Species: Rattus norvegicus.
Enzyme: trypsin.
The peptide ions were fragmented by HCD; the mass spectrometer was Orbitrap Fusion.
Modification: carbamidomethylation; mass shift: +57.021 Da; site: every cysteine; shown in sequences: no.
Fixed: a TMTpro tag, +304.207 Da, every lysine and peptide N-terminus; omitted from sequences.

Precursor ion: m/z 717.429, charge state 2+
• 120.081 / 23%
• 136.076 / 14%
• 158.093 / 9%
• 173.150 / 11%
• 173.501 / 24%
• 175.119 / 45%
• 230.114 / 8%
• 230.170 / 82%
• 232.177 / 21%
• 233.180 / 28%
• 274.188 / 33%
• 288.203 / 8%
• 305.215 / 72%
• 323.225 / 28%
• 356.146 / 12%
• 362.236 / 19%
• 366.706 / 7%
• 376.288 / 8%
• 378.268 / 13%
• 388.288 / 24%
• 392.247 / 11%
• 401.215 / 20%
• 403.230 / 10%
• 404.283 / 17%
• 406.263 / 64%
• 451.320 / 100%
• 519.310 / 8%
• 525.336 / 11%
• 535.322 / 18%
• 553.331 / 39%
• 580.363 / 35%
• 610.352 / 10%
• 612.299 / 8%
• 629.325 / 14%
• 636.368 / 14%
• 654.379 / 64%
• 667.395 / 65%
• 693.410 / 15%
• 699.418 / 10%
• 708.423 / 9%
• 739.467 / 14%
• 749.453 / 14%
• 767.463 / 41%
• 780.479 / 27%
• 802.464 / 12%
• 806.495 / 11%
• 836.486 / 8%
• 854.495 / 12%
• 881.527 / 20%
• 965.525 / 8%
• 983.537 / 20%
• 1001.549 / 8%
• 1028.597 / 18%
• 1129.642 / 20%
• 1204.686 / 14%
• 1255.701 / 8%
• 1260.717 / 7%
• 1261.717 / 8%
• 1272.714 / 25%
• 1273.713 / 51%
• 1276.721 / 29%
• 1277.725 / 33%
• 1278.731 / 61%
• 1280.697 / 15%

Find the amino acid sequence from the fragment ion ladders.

Precursor m/z 717.429 at 2+ works out to 1432.843 Da neutral mass.

y series | from C-terminus | start H2O + H+ (19.018):
y1 451.320: +432.302 = K(+304.21)
y2 580.363: +129.043 = E
y3 667.395: +87.032 = S
y4 780.479: +113.084 = L/I
y5 881.527: +101.048 = T
y6 1028.597: +147.070 = F
Step from the last y ion to MH+: 405.25 = T with the terminal +304.21

b series, reading in from the N-terminus, initial value a proton (1.007):
b1 406.263: +405.256 = T with the terminal +304.21
b2 553.331: +147.068 = F
b3 654.379: +101.048 = T
b4 767.463: +113.084 = L/I
b5 854.495: +87.032 = S
b6 983.537: +129.042 = E
What is left from the last b ion to MH+ less water: 432.30 = K(+304.21)

With a calculated mass of 1432.842 Da, TFTLSEK is the matched peptide. The masses do not tell L from I, so that choice is not read from the ladders.

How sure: almost certain, 99%
Peak annotations: 120.081: immonium F; 305.215: whole tag; 378.268: a1; 406.263: b1; 451.320: y1; 525.336: a2; 535.322: b2-H2O; 553.331: b2; 580.363: y2; 636.368: b3-H2O; 654.379: b3; 667.395: y3; 708.423: precursor-H2O²⁺; 739.467: a4; 749.453: b4-H2O; 767.463: b4; 780.479: y4; 836.486: b5-H2O; 854.495: b5; 881.527: y5; 965.525: b6-H2O; 983.537: b6; 1028.597: y6